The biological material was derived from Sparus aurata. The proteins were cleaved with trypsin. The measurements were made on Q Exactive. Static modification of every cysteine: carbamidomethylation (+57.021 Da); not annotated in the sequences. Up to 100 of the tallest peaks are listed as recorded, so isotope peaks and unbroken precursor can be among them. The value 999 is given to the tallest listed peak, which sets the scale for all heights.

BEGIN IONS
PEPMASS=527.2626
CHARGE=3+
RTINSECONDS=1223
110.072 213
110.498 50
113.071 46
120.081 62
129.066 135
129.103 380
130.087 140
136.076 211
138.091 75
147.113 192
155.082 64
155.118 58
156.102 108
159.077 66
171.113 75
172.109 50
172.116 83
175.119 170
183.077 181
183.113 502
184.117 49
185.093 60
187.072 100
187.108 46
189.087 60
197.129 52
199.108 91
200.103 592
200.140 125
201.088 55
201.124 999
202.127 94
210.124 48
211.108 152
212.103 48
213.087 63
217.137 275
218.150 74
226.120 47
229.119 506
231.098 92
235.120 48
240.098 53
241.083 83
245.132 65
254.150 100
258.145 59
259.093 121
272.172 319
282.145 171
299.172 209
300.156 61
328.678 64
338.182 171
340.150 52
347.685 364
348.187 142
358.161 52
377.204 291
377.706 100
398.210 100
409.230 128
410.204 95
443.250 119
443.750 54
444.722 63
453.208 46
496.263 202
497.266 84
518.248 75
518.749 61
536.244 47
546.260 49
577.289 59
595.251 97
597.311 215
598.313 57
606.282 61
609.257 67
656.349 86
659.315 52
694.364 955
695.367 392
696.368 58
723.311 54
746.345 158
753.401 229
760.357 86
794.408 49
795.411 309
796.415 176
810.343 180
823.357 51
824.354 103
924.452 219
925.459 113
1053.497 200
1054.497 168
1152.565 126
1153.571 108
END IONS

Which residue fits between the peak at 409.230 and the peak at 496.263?
The observed gap, 87.033, agrees with the residue mass of serine (S), 87.032.

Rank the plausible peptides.
EVAQVEETPTSHPR (confidence 0.99)

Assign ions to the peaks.
175.119	y1
272.172	y2
409.230	y3
496.263	y4
597.311	y5
694.364	y6
347.685	y6++
795.411	y7
398.210	y7++
924.452	y8
1053.497	y9
1152.565	y10
229.119	b2
300.156	b3
518.248	y9-H2O++
211.108	b2-H2O
282.145	b3-H2O
410.204	b4-H2O
201.124	a2
171.113	internal VA
172.109	internal AQ-CO
189.087	internal TS
199.108	internal TP
200.103	internal AQ
213.087	internal ET-H2O
231.098	internal ET
235.120	internal HP
241.083	internal EE-H2O
259.093	internal EE
299.172	internal VAQ
340.150	internal VEE-H2O
358.161	internal VEE
110.072	imm. H
202.127	a2 13C
348.187	y6++ 13C
497.266	y4 13C
518.749	y9-H2O++ 13C
598.313	y5 13C
695.367	y6 13C
696.368	y6 13C2
796.415	y7 13C
925.459	y8 13C
1054.497	y9 13C
1153.571	y10 13C

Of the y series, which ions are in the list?
y1, y2, y3, y4, y5, y6, y7, y8, y9 and y10.

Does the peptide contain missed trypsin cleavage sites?
No, none.